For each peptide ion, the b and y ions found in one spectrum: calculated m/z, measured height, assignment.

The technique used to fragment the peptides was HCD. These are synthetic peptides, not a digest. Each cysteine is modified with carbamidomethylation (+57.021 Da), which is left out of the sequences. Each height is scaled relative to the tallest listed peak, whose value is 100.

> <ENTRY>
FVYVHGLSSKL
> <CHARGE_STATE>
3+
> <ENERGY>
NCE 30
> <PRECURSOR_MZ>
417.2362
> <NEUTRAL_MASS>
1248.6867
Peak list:
132.102 [20] y(1)
247.144 [24] b(2)
260.197 [15] y(2)
347.229 [5] y(3)
371.216 [100] y(7)++
410.207 [5] b(3)
420.751 [20] y(8)++
434.261 [12] y(4)
502.282 [52] y(9)++
547.345 [4] y(5)
551.816 [22] y(10)++
604.366 [44] y(6)
741.425 [49] y(7)
840.494 [12] y(8)

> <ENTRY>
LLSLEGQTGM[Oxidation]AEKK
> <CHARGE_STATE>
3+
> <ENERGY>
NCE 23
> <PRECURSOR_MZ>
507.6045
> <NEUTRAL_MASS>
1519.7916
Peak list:
147.113 [1] y(1)
227.175 [20] b(2)
275.208 [1] y(2)
314.207 [2] b(3)
390.700 [1] y(7)++
454.729 [1] y(8)++
547.761 [6] y(10)++
556.334 [1] b(5)
604.303 [6] y(11)++
613.356 [1] b(6)
622.323 [1] y(5)
647.819 [100] y(12)++
679.344 [1] y(6)
704.361 [13] y(13)++
780.392 [1] y(7)
965.472 [1] y(9)

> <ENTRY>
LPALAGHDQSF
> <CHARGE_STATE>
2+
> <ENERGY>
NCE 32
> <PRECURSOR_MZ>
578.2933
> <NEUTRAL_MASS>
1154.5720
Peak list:
166.086 [41] y(1)
211.144 [42] b(2)
253.118 [33] y(2)
282.181 [65] b(3)
388.208 [5] b(8)++
395.265 [9] b(4)
437.706 [1] y(8)++
452.238 [15] b(9)++
466.302 [4] b(5)
495.754 [7] b(10)++
496.204 [1] y(4)
521.751 [100] y(10)++
523.324 [2] b(6)
633.263 [18] y(5)
660.383 [4] b(7)
690.284 [37] y(6)
761.321 [58] y(7)
775.410 [11] b(8)
874.405 [52] y(8)
903.468 [8] b(9)
945.442 [74] y(9)
990.500 [4] b(10)
1042.495 [32] y(10)

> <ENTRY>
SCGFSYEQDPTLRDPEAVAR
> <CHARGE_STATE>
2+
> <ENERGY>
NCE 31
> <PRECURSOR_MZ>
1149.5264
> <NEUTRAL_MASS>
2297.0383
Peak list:
175.119 [8] y(1)
246.156 [1] y(2)
248.070 [1] b(2)
305.091 [3] b(3)
345.224 [1] y(3)
416.262 [9] y(4)
452.160 [1] b(4)
539.192 [1] b(5)
612.838 [100] y(11)++
642.357 [82] y(6)
670.352 [2] y(12)++
702.255 [1] b(6)
734.381 [5] y(13)++
757.384 [2] y(7)
798.902 [1] y(14)++
831.298 [2] b(7)
880.434 [2] y(15)++
923.950 [1] y(16)++
941.899 [1] b(16)++
959.356 [1] b(8)
977.418 [1] b(17)++
1025.995 [2] y(18)++
1074.383 [10] b(9)
1224.670 [18] y(11)
1541.669 [1] b(13)
1656.696 [32] b(14)
1882.791 [2] b(16)

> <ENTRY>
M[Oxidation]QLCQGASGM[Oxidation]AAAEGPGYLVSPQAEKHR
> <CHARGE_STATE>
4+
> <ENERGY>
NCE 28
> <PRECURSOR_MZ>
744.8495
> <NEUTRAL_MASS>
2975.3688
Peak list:
175.119 [31] y(1)
276.101 [31] b(2)
312.178 [11] y(2)
389.185 [28] b(3)
433.236 [13] y(7)++
476.752 [9] y(8)++
494.600 [17] y(13)+++
526.286 [10] y(9)++
549.216 [53] b(4)
569.315 [7] y(4)
582.828 [11] y(10)++
627.659 [9] y(18)+++
640.353 [8] y(5)
664.359 [14] y(11)++
677.275 [13] b(5)
692.870 [6] y(12)++
734.296 [20] b(6)
741.397 [67] y(13)++
769.907 [100] y(14)++
805.333 [27] b(7)
834.429 [56] y(15)++
863.404 [14] y(25)+++
865.464 [58] y(7)
869.947 [90] y(16)++
892.365 [15] b(8)
905.466 [58] y(17)++
940.984 [42] y(18)++
949.387 [31] b(9)
952.496 [68] y(8)
1051.564 [33] y(9)
1096.422 [8] b(10)
1164.648 [18] y(10)

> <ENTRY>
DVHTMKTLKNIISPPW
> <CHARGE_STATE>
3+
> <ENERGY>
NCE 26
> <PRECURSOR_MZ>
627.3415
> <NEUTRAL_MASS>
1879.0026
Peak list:
205.097 [16] y(1)
302.150 [63] y(2)
352.162 [10] b(3)
399.203 [100] y(3)
453.209 [5] b(4)
486.235 [16] y(4)
527.789 [4] b(9)++
534.316 [3] y(9)++
584.811 [4] b(10)++
641.353 [16] b(11)++
697.895 [23] b(12)++
712.345 [3] b(6)
714.408 [3] y(12)++
741.411 [75] b(13)++
789.937 [29] b(14)++
826.446 [3] y(7)
833.461 [4] y(14)++
838.464 [5] b(15)++
926.476 [3] b(8)

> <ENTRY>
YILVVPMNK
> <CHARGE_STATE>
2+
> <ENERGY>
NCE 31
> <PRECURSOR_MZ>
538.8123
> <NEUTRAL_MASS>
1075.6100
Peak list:
147.113 [2] y(1)
245.128 [1] y(4)++
261.156 [17] y(2)
277.155 [46] b(2)
390.239 [13] b(3)
392.196 [4] y(3)
489.249 [100] y(4)
588.317 [36] y(5)
687.386 [24] y(6)
800.470 [71] y(7)
913.554 [4] y(8)